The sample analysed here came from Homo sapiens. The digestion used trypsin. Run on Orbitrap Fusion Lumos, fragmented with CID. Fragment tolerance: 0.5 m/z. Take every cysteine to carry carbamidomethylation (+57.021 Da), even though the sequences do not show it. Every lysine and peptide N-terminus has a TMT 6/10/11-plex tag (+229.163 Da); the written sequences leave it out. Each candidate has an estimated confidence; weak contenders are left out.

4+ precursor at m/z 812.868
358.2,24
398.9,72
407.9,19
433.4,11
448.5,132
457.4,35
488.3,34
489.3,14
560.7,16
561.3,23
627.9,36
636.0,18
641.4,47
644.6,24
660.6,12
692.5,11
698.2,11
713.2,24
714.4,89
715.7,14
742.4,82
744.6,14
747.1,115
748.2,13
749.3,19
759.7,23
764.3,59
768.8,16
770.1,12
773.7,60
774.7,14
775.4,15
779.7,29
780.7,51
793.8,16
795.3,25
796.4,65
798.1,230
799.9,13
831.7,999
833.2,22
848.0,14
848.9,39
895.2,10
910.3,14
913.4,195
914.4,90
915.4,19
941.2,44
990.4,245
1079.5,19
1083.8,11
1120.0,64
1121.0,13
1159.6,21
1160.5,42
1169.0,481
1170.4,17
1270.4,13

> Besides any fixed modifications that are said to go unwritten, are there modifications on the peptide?
Yes, this peptide has phosphorylation on S17 and oxidation on M21.

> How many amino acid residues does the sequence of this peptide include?
Length: 26 residues.

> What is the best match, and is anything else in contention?
EEPQTVPEMPGETPPLS[Phospho]PIDM[Oxidation]ESQER
Assignment confidence: 90%
Competing matches: EEPQTVPEMPGET[Phospho]PPLSPIDM[Oxidation]ESQER, probability 5%

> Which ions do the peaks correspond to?
y17++ = 990.4 | y13++ = 798.1 | b6 = 913.4 | b6 iso1 = 914.4 | b5-H2O = 796.4 | b2 = 488.3 | y6 = 795.3 | b4 = 713.2 | y20-H2O++ = 1159.6 | b2 iso1 = 489.3

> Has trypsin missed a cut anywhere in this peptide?
No, none.

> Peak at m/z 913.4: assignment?
Peak m/z 913.4 -> b6: the first 6 residues (EEPQTV), charge 1+.

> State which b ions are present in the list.
b2, b4 and b6.